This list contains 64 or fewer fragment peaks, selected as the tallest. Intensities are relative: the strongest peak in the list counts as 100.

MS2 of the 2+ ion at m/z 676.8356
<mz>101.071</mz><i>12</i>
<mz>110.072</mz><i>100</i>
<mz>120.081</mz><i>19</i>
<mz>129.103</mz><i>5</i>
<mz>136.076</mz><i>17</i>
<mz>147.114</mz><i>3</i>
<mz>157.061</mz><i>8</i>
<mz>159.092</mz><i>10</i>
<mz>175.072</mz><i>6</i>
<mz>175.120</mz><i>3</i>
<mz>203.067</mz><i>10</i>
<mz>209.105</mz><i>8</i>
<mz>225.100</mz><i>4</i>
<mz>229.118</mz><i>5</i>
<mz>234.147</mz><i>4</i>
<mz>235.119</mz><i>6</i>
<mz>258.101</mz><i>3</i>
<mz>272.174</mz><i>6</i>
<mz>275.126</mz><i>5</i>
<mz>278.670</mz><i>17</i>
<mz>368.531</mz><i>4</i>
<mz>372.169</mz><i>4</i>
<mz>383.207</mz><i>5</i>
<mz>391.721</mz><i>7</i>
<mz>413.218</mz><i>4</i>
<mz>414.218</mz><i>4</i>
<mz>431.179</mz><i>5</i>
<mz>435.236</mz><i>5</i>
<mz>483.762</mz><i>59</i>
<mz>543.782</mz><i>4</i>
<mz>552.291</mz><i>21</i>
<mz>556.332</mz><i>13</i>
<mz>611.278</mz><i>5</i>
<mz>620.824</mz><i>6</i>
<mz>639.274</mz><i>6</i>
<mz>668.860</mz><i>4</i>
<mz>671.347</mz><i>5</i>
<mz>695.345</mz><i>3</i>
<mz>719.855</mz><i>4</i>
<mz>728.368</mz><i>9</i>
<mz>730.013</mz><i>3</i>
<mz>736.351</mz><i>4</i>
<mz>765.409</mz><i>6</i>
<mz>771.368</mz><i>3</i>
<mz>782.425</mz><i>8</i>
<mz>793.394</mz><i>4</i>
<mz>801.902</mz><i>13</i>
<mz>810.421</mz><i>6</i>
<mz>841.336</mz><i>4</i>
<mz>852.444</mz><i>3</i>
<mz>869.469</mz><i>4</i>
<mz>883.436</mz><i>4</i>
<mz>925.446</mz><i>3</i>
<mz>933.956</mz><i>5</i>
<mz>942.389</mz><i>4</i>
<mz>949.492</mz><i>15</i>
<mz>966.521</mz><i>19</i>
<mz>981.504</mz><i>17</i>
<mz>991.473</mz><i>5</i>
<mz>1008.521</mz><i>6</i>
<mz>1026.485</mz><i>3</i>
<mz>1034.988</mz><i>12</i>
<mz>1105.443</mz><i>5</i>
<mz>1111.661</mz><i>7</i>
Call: WGQPLQTEHEK (prob. 90%)
Elemental formula: C60H89N17O19; Theoretical neutral mass: 1351.6521 Da; Precursor mass error: +3.4 ppm; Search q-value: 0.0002; Organism: Saccharomyces cerevisiae; Measured neutral mass: 1351.657 Da; Stretches of unproven order: W1-Q3, P4-L5, Q6-E8, H9-E10
Peak annotations:
- 147.114: y1+
- 413.218: y3+
- 771.368: y6+
- 981.504: y8+
- 372.169: b3+
- 129.103: y1-H2O+
- 101.071: imm Q
- 110.072: imm H
- 159.092: imm W
Probable second peptide in the scan: SDLDAHSDTYFNTHHPSPEQRPR (4+), giving y1+ 175.120, b2+ 203.067, y2+ 272.174, b4+ 431.179, y4+ 556.332, b6+ 639.274, b8+ 841.336, y7+ 869.469, b9+ 942.389, y8+ 966.521

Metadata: The sample was taken from Saccharomyces cerevisiae. Sample details: material: mitochondria; genotype: fmp40 deletion; method: Orbitrap Exploris 480, DDA positive mode. The proteins underwent trypsin digestion. Peptide fragmentation: HCD.